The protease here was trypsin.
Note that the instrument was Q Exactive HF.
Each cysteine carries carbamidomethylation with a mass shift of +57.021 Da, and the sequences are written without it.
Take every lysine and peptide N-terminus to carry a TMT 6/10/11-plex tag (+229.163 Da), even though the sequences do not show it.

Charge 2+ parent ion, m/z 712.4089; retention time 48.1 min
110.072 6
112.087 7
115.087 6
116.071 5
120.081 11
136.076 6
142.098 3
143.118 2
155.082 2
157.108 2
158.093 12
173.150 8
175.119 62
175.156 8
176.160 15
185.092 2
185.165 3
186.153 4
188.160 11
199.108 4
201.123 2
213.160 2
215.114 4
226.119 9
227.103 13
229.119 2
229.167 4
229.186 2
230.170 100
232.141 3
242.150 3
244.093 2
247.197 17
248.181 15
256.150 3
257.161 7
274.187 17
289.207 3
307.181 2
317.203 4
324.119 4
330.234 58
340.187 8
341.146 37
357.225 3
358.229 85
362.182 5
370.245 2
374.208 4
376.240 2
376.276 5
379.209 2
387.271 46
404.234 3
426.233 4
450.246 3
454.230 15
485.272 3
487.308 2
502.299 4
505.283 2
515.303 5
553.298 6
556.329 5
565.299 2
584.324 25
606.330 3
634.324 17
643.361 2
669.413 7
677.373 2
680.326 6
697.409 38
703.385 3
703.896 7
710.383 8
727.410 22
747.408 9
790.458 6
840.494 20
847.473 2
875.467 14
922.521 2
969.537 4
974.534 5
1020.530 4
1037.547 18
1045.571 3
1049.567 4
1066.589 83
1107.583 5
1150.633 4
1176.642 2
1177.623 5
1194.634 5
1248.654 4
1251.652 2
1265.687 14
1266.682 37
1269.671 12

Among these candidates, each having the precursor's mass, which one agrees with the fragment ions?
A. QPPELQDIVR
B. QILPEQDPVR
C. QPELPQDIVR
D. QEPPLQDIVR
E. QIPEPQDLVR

Chosen: C (QPELPQDIVR). Tally of matched b and y ions: 11 for A, 5 for B, 15 for C, 11 for D and 11 for E.

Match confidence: 99%
Assigned peaks:
  175.119 y1
  274.187 y2
  387.271 y3
  502.299 y4
  727.410 y6
  840.494 y7
  969.537 y8
  485.272 y8++
  1066.589 y9
  358.229 b1
  584.324 b3
  697.409 b4
  922.521 b6
  1037.547 b7
  1150.633 b8
  157.108 y1-H2O
  158.093 y1-NH3
  257.161 y2-NH3
  370.245 y3-NH3
  710.383 y6-NH3
  1049.567 y9-NH3
  330.234 a1
  556.329 a3
  669.413 a4
  703.896 precursor-NH3++
  185.165 internal IV-CO
  199.108 internal PE-CO
  201.123 internal DI-CO
  213.160 internal IV
  226.119 internal PQ
  227.103 internal PE
  229.119 internal DI
  244.093 internal QD
  340.187 internal PEL
  341.146 internal PQD
  454.230 internal LPQD
  553.298 internal PQDIV
  565.299 internal PELPQ
  680.326 internal PELPQD
  112.087 Imm-R-NH3
  230.170 cleaved tag